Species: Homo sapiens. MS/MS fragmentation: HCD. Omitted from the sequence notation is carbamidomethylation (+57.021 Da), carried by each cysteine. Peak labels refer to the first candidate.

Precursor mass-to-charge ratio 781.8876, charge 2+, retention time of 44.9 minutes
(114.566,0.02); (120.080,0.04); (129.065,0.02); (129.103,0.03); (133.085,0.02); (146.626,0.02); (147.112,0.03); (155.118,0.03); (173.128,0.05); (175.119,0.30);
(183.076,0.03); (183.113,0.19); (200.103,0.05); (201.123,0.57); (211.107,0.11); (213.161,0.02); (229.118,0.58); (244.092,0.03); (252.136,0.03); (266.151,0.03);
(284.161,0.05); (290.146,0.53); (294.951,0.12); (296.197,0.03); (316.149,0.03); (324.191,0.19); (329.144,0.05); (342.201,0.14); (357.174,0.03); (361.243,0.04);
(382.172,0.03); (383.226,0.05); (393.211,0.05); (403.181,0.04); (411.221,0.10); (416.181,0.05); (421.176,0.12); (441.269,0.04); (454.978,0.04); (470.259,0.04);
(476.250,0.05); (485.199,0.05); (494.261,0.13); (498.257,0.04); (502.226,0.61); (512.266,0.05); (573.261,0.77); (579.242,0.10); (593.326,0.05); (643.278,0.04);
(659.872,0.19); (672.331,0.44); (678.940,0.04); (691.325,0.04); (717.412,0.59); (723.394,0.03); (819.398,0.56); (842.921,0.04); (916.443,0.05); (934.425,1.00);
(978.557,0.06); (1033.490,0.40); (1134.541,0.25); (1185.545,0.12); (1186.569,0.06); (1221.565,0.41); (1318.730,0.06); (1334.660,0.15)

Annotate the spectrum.
m/z 934.425: y8
m/z 573.261: y5
m/z 502.226: y4
m/z 229.118: b2
m/z 201.123: a2
m/z 819.398: y7
m/z 290.146: y2
m/z 672.331: y6
m/z 1221.565: y11
m/z 1033.490: y9
m/z 175.119: y1
m/z 1134.541: y10
m/z 324.191: b3-H2O
m/z 1334.660: y12
m/z 342.201: b3
m/z 211.107: b2-H2O
m/z 411.221: b4-H2O
m/z 485.199: y4-NH3
m/z 512.266: b5-H2O
m/z 403.181: int(STVD)
m/z 120.080: immonium F
m/z 316.149: int(TVD)
m/z 213.161: int(VL)

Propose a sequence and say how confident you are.
EVLSTVDFVAPDDR
Chance of being right: 99%
Next best: nothing close